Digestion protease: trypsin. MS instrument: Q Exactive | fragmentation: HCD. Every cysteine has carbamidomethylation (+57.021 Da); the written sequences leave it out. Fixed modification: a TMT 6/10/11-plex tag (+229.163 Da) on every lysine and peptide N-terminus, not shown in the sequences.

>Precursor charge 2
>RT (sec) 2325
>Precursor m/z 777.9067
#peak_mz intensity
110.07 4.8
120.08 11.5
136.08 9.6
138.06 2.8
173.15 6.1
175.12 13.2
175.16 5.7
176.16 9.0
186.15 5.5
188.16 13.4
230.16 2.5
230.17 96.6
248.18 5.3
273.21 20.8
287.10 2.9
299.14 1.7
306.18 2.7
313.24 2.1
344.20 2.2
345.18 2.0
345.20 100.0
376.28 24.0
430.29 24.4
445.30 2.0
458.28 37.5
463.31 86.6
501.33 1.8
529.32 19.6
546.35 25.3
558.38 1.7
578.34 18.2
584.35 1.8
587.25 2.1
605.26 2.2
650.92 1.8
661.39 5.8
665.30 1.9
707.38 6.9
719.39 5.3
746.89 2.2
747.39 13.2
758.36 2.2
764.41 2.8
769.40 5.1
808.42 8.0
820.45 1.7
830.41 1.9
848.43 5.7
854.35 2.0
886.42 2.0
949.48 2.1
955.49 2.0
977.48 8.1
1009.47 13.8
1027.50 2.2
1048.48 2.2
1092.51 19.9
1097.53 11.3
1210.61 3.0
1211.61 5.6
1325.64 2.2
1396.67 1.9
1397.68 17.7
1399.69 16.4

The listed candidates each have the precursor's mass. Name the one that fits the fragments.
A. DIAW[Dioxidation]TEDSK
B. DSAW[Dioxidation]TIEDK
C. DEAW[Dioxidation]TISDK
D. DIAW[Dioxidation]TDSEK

A
Matches among the b and y ions: 14 for A, 3 for B, 5 for C and 10 for D.

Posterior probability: 0.90
Annotated peaks: y1 = 376.28, y2 = 463.31, y3 = 578.34, y4 = 707.38, y5 = 808.42, y7 = 1097.53, y8 = 1210.61, b1 = 345.20, b2 = 458.28, b3 = 529.32, b4 = 747.39, b5 = 848.43, b6 = 977.48, b7 = 1092.51, y2-H2O = 445.30, y6-NH3 = 1009.47, a2 = 430.29, a3 = 501.33, a4 = 719.39, a5 = 820.45, a6 = 949.48, tag ion = 230.17